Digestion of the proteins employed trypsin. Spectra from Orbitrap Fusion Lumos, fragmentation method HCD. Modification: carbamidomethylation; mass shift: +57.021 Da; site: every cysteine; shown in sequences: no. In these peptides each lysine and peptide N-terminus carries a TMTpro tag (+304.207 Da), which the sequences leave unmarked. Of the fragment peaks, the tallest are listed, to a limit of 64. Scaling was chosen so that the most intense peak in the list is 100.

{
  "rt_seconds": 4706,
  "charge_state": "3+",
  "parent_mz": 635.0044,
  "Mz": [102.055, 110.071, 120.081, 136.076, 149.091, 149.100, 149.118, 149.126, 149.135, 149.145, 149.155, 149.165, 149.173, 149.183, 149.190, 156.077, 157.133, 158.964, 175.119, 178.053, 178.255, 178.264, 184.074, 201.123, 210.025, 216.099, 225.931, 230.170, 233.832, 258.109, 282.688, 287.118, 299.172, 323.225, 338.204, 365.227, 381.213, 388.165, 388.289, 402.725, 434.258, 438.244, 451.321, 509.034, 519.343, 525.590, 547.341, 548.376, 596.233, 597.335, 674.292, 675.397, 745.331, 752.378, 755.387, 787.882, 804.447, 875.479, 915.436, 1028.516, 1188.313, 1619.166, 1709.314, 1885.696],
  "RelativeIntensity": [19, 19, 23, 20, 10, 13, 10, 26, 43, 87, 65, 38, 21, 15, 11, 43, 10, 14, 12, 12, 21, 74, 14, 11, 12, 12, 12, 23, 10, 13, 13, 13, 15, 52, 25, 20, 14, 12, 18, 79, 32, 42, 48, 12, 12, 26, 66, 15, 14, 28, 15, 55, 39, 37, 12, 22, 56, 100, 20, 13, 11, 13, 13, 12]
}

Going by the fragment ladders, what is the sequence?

For the precursor at m/z 635.0044 in charge state 3+, the neutral mass is 1901.991 Da.

y ladder as read from the C-terminus, with water plus a proton (19.018) as the base:
y1 156.077: +137.059 = H
y2 287.118: +131.041 = M
y3 388.165: +101.047 = T
y? 674.292: +286.127 = a gap of unknown composition
y? 745.331: +71.039 = A
y? 915.436: +170.105 = a gap that may be A + V, or G + L/I (this step gives no order)
y? 1028.516: +113.080 = L/I
Intact peptide (MH+) less the final y ion: 874.48 = a gap of unknown composition

b ladder, read from the N-terminal end, beginning with a proton (1.007):
b1 434.258: +433.251 = E with the terminal +304.21
b2 547.341: +113.083 = L/I
b3 675.397: +128.056 = Q
b4 804.447: +129.050 = E
b5 875.479: +71.032 = A

These singly charged ions give only part of the sequence: ELQEAL(170.105 Da)A(286.127 Da)TMH. Read L as L or I.

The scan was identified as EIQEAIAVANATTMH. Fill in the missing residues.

AV accounts for the 170.105 gap (calc. 170.106).
NAT accounts for the 286.127 gap (calc. 286.128).
Calculated mass 1901.984 Da; observed 1901.991 Da.

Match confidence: 0.99
Assignments: 102.06 -> immonium E | 110.07 -> immonium H | 156.08 -> y(1)+ | 287.12 -> y(2)+ | 388.17 -> y(3)+ | 434.26 -> b(1)+ | 519.34 -> a(2)+ | 547.34 -> b(2)+ | 674.29 -> y(6)+ | 675.40 -> b(3)+ | 745.33 -> y(7)+ | 804.45 -> b(4)+ | 875.48 -> b(5)+ | 915.44 -> y(9)+ | 1028.52 -> y(10)+